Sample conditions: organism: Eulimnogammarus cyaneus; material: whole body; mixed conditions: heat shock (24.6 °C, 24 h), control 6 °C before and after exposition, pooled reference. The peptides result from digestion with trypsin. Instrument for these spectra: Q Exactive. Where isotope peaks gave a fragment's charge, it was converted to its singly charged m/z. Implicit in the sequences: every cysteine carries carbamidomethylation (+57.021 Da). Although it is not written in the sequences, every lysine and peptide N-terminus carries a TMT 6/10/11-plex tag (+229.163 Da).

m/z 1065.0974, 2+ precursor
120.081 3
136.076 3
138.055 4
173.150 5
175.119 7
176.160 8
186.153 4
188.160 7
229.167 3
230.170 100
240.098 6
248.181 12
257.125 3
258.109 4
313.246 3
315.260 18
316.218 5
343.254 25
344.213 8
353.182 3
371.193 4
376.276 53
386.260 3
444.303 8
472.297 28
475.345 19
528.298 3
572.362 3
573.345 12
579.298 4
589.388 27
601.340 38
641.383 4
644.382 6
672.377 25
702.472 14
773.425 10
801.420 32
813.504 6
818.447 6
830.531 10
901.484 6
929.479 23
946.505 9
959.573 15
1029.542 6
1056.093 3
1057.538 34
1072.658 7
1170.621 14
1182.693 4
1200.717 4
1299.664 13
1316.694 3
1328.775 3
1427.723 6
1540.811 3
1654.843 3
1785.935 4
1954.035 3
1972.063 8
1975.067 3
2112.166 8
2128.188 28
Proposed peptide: LEEAEQQIEQLNVK - 99%
Formula: C87[13C]8H159N21[15N]2O31
Bond coverage: 13 of 13
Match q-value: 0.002
Neutral mass: 2128.180 Da
Interpreted peaks: 230.170 = tag ion, 240.098 = int. EQ-H2O, 257.125 = int. QQ, 258.109 = int. EQ, 315.260 = a1, 343.254 = b1, 353.182 = int. QIE-H2O, 371.193 = int. QIE, 376.276 = y1, 444.303 = a2, 472.297 = b2, 475.345 = y2, 572.362 = y3-NH3, 573.345 = a3, 589.388 = y3, 601.340 = b3, 644.382 = a4, 672.377 = b4, 702.472 = y4, 773.425 = a5, 801.420 = b5, 813.504 = y5-NH3, 830.531 = y5, 901.484 = a6, 929.479 = b6, 959.573 = y6, 1029.542 = a7, 1056.093 = precursor-H2O(2+), 1057.538 = b7, 1072.658 = y7, 1170.621 = b8, 1200.717 = y8, 1299.664 = b9, 1328.775 = y9, 1427.723 = b10, 1540.811 = b11, 1654.843 = b12